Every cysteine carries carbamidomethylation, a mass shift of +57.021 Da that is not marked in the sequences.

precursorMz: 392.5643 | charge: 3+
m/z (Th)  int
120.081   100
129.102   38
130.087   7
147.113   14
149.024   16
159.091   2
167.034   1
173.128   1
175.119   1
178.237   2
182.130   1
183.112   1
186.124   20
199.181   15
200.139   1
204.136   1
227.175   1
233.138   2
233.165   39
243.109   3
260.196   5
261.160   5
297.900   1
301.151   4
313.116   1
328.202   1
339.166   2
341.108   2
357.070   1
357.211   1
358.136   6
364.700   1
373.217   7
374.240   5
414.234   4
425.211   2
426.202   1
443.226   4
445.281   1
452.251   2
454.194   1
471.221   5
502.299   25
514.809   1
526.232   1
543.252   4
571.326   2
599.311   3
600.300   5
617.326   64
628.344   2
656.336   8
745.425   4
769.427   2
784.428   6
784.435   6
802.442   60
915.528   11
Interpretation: FLIGKN[Deamidated]GANIK - almost certain
Modifications: deamidation on N6; Chemical formula: C54H90N14O15; Calculated mass: 1174.6710 Da; Mass error: +0.1 ppm; Matched intensity: 85%; Cleavages seen: 10 of 10; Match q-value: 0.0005; Precursor neutral mass: 1174.671 Da; Residues the ladder does not order: none
Ions assigned: 120.081 is F immonium, 129.102 is y1-H2O+, 130.087 is y1-NH3+, 147.113 is y1+, 186.124 is int GK, 199.181 is int LI-CO, 227.175 is int LI, 233.165 is a2+, 243.109 is int GAN, 260.196 is y2+, 261.160 is b2+, 301.151 is int GKN[Deamidated], 357.211 is y3-NH3+, 358.136 is int N[Deamidated]GAN, 364.700 is y7-NH3++, 373.217 is y7++, 374.240 is b3+, 414.234 is int IGKN[Deamidated], 445.281 is y4+, 502.299 is y5+, 514.809 is y10++, 600.300 is y6-NH3+, 617.326 is y6+, 745.425 is y7+, 784.435 is b8-H2O+, 802.442 is b8+, 915.528 is y9+

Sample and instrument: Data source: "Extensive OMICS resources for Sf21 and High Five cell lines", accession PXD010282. Species in the dataset: Spodoptera frugiperda and Trichoplusia ni. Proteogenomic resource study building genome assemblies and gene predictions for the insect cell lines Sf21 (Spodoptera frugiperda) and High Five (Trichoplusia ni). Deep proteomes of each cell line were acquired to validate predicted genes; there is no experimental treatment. Experimental condition: strain: High Five; material: cells; extract: tryptic peptides, high pH reversed-phase prefractionated; method: MaxQuant Andromeda peak list, HCD FTMS. Digestion protease: trypsin. Fragment peaks have been charge-reduced to 1+ wherever their charge could be determined.